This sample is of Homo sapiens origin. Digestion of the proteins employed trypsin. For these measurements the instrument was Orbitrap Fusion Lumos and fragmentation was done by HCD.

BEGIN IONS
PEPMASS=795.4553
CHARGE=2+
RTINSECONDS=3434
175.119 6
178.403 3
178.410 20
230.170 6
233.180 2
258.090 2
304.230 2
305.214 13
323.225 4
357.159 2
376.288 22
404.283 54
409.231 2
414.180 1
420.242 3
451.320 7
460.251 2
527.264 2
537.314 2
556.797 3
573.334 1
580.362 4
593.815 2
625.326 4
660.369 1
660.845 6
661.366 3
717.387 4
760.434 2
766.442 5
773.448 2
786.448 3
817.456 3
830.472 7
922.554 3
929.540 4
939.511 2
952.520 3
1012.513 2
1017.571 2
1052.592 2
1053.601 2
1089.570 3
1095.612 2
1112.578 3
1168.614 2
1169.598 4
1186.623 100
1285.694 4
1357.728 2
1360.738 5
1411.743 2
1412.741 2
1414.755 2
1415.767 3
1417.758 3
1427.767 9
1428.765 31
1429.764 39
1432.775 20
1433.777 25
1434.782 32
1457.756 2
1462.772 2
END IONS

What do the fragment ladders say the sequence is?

The precursor appears at m/z 795.4553 with charge 2+; its neutral mass is 1588.896 Da.

y-ion series, C-terminus onward, starting at 19.018 (water plus a proton):
y1 175.119: +156.101 = R
y(n) 460.251: +285.132 = tentatively E + R, or V + W, order unknown
y(n) 573.334: +113.083 = L/I
y(n) 660.369: +87.035 = S
y(n) 773.448: +113.079 = L/I
y(n) 830.472: +57.024 = G
y(n) 929.540: +99.068 = V
y(n) 1089.570: +160.030 = C(+57.02)
y(n) 1186.623: +97.053 = P
Between the last y ion and the whole peptide (MH+): 403.28 = V with the terminal +304.21

The b-ion series, read from the N-terminus, with a start of 1.007 (one proton):
b1 404.283: +403.276 = V with the terminal +304.21
b3 661.366: +257.083 = tentatively C(+57.02) + P, or E + Q, order unknown
b4 760.434: +99.068 = V
b5 817.456: +57.022 = G
b7 1017.571: +200.115 = tentatively L/I + S, or T + V, order unknown

That gives (+304.21)-VPC(+57.02)VGLSL[gap 285.132]R; these steps do not settle the rest. I and L are not distinguished.

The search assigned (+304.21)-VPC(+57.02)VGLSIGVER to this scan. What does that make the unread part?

Gap 285.132 -> GVE (285.132)
Its calculated mass is 1588.893 Da, and the precursor gives 1588.896.

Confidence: 99%
Labelled peaks: 175.119 (y(1)+) | 258.090 (PC(+57.02) internal) | 305.214 (intact tag) | 357.159 (PC(+57.02)V internal) | 376.288 (a(1)+) | 404.283 (b(1)+) | 414.180 (PC(+57.02)VG internal) | 460.251 (y(4)+) | 527.264 (PC(+57.02)VGL internal) | 573.334 (y(5)+) | 593.815 (y(11)++) | 660.369 (y(6)+) | 661.366 (b(3)+) | 760.434 (b(4)+) | 773.448 (y(7)+) | 786.448 (p-H2O++) | 817.456 (b(5)+) | 830.472 (y(8)+) | 929.540 (y(9)+) | 1017.571 (b(7)+) | 1089.570 (y(10)+) | 1168.614 (y(11)-H2O+) | 1169.598 (y(11)-NH3+) | 1186.623 (y(11)+)